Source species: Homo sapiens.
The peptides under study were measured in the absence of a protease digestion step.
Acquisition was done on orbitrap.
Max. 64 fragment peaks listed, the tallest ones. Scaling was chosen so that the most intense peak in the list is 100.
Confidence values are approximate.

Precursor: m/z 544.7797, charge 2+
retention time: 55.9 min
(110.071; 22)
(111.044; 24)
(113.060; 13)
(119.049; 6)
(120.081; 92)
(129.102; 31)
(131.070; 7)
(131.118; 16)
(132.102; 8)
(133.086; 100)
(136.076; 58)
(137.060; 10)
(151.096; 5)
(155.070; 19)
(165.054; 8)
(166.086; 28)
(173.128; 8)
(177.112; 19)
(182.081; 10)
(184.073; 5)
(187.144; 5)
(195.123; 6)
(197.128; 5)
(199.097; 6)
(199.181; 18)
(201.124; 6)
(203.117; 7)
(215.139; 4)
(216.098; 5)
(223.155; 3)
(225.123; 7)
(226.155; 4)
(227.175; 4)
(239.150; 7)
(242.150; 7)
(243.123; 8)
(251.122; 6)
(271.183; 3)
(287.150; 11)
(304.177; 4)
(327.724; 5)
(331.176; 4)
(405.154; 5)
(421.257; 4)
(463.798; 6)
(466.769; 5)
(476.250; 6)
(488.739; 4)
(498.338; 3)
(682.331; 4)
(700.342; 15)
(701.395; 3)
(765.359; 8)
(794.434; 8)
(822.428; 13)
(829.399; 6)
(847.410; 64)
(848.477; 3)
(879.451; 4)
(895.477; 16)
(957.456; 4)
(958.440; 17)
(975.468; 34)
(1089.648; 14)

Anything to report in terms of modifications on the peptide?
Nope.

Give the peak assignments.
* 120.081 = imm(F)
* 136.076 = imm(Y)
* 166.086 = y1
* 216.098 = int(GGT)
* 225.123 = b2-NH3
* 242.150 = b2
* 304.177 = int(FR)
* 682.331 = y6-H2O
* 700.342 = y6
* 794.434 = a7
* 822.428 = b7
* 829.399 = y7-H2O
* 847.410 = y7
* 957.456 = y8-H2O
* 958.440 = y8-NH3
* 975.468 = y8

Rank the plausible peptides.
IQFRYGGTF
How sure: 99%

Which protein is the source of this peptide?
AP-2 complex subunit alpha-2 (AP2A2, O94973), residues 804 to 812.